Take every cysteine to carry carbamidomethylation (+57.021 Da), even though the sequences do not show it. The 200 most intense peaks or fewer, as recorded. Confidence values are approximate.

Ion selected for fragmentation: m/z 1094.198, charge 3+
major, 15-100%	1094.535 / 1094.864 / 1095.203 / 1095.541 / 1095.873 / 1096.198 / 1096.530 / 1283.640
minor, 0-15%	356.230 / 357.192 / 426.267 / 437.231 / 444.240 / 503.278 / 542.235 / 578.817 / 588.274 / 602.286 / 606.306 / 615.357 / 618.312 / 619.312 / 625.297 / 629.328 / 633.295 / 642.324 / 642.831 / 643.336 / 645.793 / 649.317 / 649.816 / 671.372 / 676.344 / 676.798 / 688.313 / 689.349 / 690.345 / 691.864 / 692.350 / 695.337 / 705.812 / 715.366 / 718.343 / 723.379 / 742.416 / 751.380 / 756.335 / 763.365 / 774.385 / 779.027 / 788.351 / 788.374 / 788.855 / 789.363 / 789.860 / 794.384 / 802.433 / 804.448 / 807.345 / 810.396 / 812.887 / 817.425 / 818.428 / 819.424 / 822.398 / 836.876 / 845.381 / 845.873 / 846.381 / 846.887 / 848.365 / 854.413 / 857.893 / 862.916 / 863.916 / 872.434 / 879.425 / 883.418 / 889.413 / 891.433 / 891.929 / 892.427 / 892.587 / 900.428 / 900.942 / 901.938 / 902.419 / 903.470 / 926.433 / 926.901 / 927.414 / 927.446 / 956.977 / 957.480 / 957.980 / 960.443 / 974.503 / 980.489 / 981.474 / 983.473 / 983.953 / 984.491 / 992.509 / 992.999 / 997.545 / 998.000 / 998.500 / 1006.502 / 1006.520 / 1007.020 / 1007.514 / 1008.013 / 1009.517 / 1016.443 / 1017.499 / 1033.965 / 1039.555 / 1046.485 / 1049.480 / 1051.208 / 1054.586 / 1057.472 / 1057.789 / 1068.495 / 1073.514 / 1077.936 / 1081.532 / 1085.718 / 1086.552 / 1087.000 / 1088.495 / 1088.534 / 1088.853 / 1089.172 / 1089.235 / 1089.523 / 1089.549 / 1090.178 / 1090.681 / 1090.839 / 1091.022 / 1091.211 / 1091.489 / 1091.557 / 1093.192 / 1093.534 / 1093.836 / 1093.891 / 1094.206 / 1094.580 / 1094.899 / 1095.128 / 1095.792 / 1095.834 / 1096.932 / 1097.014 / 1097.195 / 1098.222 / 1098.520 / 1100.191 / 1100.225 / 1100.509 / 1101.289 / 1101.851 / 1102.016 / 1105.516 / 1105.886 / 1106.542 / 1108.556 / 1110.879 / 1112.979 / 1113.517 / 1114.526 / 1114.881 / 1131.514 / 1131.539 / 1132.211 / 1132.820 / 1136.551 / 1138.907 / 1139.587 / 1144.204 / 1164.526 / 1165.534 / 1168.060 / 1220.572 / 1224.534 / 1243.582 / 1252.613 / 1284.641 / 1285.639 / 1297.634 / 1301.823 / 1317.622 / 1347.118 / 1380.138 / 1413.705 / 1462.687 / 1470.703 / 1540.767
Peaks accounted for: 503.28 -> y(4), 618.31 -> y(5), 689.35 -> y(6), 802.43 -> y(7), 903.47 -> y(8), 1105.52 -> y(10), 1220.57 -> y(11), 788.35 -> y(14)(2+), 845.38 -> y(15)(2+), 926.90 -> y(16)(2+), 1100.51 -> y(19)(2+), 1462.69 -> y(25)(2+), 357.19 -> b(3), 633.30 -> b(5), 817.43 -> b(7), 980.49 -> b(8), 1081.53 -> b(9), 836.88 -> y(15)-NH3(2+), 1091.49 -> y(19)-H2O(2+), 1380.14 -> y(24)-H2O(2+), 1297.63 -> b(11)-H2O, 1088.50 -> p-NH3(3+), 619.31 -> y(5) M+1, 818.43 -> b(7) M+1, 819.42 -> b(7) M+2
Suggested sequence: VWAFEALYTSFIYNPEEDDSTLADNLEK (probable, 90%)
Mods: none; Backbone bonds with an ion: 15 of 27; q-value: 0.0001; From protein: Vitellogenin domain-containing protein (XAT740_LOCUS35819, A0A815NMY1); Residues: 578-605; Order not shown by the fragments: V1-A3, F4-E5, A6-L7, S10-I12, P15-E17, D19-S20, N25-K28

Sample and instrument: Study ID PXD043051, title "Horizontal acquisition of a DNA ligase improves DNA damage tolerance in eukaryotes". Biological source: Adineta vaga. Digestion protease: trypsin. Instrument for these spectra: timsTOF Pro.